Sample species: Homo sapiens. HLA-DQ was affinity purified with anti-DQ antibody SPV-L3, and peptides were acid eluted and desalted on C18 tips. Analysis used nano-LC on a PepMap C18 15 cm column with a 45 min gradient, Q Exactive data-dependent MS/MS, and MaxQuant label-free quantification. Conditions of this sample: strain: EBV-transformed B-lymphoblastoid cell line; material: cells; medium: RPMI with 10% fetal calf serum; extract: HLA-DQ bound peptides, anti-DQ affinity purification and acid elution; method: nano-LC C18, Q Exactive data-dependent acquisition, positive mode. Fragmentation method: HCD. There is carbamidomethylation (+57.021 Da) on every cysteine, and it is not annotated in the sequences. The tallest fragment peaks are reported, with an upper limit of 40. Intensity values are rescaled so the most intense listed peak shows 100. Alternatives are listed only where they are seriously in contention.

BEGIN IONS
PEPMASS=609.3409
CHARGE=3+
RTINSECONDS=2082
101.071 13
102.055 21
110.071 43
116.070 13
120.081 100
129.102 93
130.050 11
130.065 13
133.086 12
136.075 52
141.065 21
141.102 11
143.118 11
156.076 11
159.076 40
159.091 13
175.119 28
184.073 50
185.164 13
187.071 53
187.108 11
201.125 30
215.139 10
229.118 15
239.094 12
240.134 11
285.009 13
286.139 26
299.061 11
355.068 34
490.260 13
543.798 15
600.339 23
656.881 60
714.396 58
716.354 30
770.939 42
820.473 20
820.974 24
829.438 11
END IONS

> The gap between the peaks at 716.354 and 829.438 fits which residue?
The two peaks differ by 113.084; this matches leucine or isoleucine (L/I), residue mass 113.084.

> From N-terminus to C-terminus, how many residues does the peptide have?
It contains 16 residues.

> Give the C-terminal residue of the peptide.
Arginine [R].

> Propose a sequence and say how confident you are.
GEVLDILTRLPESVER
ID confidence: high
Alternative assignments: none

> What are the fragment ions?
y1 = 175.12, y4 = 490.26, y6 = 716.35, y7 = 829.44, y9 2+ = 543.80, y10 2+ = 600.34, y11 2+ = 656.88, y12 2+ = 714.40, y13 2+ = 770.94, y14 2+ = 820.47, b2 = 187.07, b3 = 286.14, a2 = 159.08, E immonium = 102.06, y14 2+ isotope = 820.97

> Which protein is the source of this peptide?
Flotillin-1 (FLOT1, O75955), residues 395 to 410.

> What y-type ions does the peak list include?
y1, y4, y6, y7, y9, y10, y11, y12, y13 and y14.

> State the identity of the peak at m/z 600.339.
Ion: y10 2+. m/z: 600.339. Corresponds to the last 10 residues (LTRLPESVER), charge 2+.

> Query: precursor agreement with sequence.
theoretical_mz=609.3388; error=+3.5 ppm.